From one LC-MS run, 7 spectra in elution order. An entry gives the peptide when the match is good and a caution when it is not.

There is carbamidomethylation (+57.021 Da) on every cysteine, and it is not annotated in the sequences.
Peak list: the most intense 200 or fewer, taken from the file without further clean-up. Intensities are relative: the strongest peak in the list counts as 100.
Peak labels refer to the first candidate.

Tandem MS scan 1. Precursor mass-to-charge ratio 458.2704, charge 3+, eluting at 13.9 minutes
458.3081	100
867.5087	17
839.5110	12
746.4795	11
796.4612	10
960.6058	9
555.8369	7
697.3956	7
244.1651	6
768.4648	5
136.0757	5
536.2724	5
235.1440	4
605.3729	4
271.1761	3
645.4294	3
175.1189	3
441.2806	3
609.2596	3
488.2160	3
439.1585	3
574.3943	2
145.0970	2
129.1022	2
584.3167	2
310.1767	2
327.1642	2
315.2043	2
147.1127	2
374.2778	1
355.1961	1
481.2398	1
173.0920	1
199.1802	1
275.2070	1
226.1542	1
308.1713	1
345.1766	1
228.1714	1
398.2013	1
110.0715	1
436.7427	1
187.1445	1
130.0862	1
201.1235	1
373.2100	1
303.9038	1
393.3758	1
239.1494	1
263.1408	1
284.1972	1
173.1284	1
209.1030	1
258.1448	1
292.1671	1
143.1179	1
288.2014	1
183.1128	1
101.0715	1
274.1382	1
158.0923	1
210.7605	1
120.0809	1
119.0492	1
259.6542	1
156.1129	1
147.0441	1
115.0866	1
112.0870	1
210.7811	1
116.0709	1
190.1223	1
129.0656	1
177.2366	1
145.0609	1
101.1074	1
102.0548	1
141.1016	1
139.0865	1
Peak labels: 147.1127 -> y1 +K; 244.1651 -> y2 +P; 315.2043 -> y3 +A; 555.8369 -> y11^2+; 605.3729 -> y12^2+ +V; 263.1408 -> b2 +YV; 259.6542 -> b4^2+ +VR; 129.1022 -> y1-H2O; 130.0862 -> y1-NH3; 226.1542 -> y2-H2O; 235.1440 -> a2; 101.1074 -> Imm-K; 112.0870 -> Imm-R-NH3; 136.0757 -> Imm-Y
Best match: YVVRPSSGIVAPK
Probability: 0.80
Observed mass: 1371.789 Da

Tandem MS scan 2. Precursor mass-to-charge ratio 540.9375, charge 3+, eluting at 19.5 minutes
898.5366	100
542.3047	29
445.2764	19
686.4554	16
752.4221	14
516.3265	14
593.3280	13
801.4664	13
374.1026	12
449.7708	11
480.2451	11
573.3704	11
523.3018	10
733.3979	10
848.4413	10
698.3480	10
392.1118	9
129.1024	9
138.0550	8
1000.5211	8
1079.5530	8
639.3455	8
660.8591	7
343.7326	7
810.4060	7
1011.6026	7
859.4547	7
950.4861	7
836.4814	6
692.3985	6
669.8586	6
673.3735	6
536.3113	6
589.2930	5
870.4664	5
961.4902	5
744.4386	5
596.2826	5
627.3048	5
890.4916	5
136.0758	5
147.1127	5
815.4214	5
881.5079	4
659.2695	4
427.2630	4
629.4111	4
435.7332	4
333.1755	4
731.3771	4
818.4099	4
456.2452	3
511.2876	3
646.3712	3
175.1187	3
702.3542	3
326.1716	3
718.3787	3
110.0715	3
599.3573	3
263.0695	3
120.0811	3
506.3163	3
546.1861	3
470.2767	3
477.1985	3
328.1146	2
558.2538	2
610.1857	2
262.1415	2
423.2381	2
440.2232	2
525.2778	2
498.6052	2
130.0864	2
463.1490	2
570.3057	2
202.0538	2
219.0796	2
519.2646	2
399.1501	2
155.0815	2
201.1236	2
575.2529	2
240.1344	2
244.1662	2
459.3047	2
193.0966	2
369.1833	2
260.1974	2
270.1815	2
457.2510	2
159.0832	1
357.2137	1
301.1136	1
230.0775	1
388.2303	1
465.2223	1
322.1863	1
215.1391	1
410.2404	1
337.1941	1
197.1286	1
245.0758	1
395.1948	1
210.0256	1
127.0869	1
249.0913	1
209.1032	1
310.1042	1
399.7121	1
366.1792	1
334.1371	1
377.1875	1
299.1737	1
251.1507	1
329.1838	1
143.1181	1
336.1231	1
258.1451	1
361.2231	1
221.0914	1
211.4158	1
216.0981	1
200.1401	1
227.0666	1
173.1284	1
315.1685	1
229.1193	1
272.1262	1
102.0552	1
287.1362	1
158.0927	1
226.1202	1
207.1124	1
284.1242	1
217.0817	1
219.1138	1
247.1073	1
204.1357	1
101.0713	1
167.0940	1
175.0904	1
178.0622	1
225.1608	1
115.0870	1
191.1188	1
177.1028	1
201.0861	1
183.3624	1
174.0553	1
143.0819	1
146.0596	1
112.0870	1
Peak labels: nothing assigned
Best match: unknown
Observed mass: 1619.791 Da

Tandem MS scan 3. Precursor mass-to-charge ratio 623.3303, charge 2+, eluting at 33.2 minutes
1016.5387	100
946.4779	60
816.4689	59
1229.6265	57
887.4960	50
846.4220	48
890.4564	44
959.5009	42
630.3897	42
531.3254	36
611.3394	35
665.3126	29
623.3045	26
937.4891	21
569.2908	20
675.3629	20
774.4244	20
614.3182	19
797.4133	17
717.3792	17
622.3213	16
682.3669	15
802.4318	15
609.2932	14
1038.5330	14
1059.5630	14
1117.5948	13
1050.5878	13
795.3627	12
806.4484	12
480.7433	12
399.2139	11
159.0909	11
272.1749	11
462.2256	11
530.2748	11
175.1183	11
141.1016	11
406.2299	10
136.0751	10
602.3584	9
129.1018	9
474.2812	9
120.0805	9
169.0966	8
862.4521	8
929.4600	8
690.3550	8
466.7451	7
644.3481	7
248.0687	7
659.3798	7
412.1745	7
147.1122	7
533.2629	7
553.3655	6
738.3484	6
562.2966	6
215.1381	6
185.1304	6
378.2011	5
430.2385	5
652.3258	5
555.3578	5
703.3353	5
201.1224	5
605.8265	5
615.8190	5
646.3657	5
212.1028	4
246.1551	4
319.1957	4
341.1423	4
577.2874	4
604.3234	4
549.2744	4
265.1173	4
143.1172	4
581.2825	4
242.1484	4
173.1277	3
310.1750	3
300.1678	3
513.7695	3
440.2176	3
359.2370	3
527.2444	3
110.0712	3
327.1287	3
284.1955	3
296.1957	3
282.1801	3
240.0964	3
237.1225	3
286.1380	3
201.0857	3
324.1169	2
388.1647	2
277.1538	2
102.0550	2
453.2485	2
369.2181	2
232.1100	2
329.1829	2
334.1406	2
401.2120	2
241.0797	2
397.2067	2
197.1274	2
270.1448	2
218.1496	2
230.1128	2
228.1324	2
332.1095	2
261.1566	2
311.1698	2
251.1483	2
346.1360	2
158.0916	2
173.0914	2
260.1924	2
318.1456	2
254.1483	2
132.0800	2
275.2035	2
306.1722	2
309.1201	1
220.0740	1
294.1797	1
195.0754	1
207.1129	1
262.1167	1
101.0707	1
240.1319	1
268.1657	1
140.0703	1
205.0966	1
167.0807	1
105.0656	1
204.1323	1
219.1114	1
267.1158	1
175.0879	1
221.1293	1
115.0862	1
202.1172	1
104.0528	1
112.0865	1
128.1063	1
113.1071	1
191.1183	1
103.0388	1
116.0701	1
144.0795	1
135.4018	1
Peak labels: 175.1183 -> y1 +R; 246.1551 -> y2 +A; 359.2370 -> y3 +L; 531.3254 -> y5 +TA; 630.3897 -> y6 +V; 816.4689 -> y7 +W; 1016.5387 -> y9 +EA; 1117.5948 -> y10 +T; 230.1128 -> b2 +QT; 158.0916 -> y1-NH3; 212.1028 -> b2-H2O; 341.1423 -> b3-H2O; 101.0707 -> a1; 202.1172 -> a2; 102.0550 -> Imm-E; 112.0865 -> Imm-R-NH3; 159.0909 -> Imm-W
Best match: QTEAWVTALAR
Probability: 0.98
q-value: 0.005
Protein match: Signal recognition particle subunit SRP68 (PPAR00522_LOCUS10380, A0A7S0V0H2)
Observed mass: 1244.646 Da
Stretches of unproven order: E3-A4, T7-A8

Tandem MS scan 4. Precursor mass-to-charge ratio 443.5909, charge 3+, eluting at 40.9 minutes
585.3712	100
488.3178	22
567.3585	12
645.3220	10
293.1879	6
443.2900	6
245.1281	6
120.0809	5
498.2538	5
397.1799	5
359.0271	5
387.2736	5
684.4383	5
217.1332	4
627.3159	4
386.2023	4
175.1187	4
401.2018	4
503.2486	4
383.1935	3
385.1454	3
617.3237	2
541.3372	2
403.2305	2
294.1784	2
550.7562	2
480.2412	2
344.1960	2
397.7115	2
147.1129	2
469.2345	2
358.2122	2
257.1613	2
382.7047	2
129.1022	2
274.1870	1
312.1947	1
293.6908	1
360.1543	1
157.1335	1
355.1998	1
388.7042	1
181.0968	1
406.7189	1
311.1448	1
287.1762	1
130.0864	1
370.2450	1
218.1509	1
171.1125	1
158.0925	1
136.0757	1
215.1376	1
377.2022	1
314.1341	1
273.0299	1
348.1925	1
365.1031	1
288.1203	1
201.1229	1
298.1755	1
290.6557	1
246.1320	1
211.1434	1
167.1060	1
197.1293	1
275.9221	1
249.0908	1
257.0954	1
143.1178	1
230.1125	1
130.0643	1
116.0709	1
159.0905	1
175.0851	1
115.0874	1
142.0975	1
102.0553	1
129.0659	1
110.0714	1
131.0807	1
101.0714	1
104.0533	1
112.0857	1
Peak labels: nothing assigned
Best match: unassigned
Observed mass: 1327.751 Da

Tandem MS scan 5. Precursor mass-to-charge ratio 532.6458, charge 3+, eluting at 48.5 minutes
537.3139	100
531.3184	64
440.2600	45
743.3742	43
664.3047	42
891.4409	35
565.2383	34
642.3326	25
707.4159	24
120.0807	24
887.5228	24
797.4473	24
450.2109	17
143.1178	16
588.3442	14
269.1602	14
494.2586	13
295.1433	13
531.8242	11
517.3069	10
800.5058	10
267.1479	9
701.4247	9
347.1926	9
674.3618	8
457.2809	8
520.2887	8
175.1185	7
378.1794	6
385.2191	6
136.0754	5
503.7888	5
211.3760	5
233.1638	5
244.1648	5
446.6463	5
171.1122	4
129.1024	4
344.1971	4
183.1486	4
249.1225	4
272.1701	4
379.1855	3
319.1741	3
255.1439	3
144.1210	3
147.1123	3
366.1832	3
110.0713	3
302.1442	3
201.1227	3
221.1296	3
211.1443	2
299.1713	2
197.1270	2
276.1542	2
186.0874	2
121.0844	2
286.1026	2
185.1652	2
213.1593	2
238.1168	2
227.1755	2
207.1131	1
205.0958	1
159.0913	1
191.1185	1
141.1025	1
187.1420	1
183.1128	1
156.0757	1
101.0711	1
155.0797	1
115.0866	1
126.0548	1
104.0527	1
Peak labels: 175.1185 -> y1 +R; 517.3069 -> y5; 588.3442 -> y6 +A; 701.4247 -> y7 +I; 800.5058 -> y8 +V; 887.5228 -> y9 +S; 503.7888 -> y10-H2O^2+; 344.1971 -> b3-H2O; 233.1638 -> a2; 110.0713 -> Imm-H; 120.0807 -> Imm-F; 121.0844 -> Imm-F 13C
Best match: FLTPLHSVIASLAAR
Probability: 0.70
Observed mass: 1594.916 Da

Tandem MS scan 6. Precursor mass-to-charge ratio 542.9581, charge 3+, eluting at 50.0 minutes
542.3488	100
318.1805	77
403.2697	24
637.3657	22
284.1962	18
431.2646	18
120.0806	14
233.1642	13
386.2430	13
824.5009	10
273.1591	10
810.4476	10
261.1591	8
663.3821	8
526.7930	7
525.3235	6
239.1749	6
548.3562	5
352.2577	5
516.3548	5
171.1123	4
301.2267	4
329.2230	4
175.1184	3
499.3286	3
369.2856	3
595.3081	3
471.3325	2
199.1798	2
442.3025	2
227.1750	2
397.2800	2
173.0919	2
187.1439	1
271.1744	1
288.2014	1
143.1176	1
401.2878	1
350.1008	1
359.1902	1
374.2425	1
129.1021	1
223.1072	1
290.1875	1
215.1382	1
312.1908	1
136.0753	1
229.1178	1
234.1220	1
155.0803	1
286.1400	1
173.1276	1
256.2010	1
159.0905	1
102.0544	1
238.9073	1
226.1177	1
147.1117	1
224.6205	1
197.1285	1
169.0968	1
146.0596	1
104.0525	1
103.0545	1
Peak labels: 175.1184 -> y1 +R; 288.2014 -> y2 +L; 401.2878 -> y3 +L; 548.3562 -> y4 +F; 663.3821 -> y5 +D; 810.4476 -> y6 +F; 526.7930 -> y8^2+ +NK; 271.1744 -> y2-NH3; 173.0919 -> a2; 102.0544 -> Imm-E; 120.0806 -> Imm-F
Best match: AELNFNKFDFLLR
Probability: 0.98
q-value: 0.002
Protein match: Uncharacterized protein (PPAR00522_LOCUS20518, A0A7S0YRN1)
Observed mass: 1625.852 Da
Stretches of unproven order: A1-F5, N6-K7

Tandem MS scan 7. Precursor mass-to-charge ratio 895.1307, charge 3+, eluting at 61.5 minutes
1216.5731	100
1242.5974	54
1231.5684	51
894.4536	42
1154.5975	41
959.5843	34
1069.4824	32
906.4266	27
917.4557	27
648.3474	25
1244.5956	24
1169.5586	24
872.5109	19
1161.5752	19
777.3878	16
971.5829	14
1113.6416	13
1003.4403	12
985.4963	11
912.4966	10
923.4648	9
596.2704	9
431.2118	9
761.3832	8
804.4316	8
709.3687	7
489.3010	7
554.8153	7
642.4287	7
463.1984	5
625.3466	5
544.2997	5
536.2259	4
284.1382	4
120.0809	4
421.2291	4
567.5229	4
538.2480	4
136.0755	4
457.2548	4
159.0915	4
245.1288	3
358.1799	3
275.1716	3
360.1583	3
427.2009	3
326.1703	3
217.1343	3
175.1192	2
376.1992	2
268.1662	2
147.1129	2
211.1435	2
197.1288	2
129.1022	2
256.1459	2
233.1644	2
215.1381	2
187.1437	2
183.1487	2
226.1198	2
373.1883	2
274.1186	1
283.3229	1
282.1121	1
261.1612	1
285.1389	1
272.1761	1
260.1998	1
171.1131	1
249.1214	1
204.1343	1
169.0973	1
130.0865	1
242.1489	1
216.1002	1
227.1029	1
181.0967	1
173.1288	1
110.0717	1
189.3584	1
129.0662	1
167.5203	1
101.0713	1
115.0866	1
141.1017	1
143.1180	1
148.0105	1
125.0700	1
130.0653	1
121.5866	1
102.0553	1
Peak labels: 175.1192 -> y1 +R; 648.3474 -> y6; 777.3878 -> y7 +E; 906.4266 -> y8 +E; 1069.4824 -> y9 +Y; 1216.5731 -> y10 +F; 1154.5975 -> b10; 376.1992 -> y3-NH3; 625.3466 -> b11-H2O^2+; 102.0553 -> a1; 215.1381 -> a2; 120.0809 -> Imm-F; 136.0755 -> Imm-Y
Best match: ELPPRDYLVALTVFYEEPTGAFR
Probability: 0.65
Observed mass: 2682.370 Da

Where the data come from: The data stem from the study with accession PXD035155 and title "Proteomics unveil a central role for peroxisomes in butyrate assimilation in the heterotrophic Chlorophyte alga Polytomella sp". Taxonomy: Polytomella sp. SAG 198.80. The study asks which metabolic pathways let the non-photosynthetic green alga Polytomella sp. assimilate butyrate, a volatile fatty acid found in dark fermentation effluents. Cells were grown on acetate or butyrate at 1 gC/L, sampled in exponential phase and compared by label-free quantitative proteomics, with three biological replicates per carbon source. The sample: strain: SAG 198.80; material: cells; medium: HBP medium with butyrate (1 gC/L); time: exponential growth phase. The protein sample was treated with trypsin for digestion. MS/MS acquired on Q Exactive HF.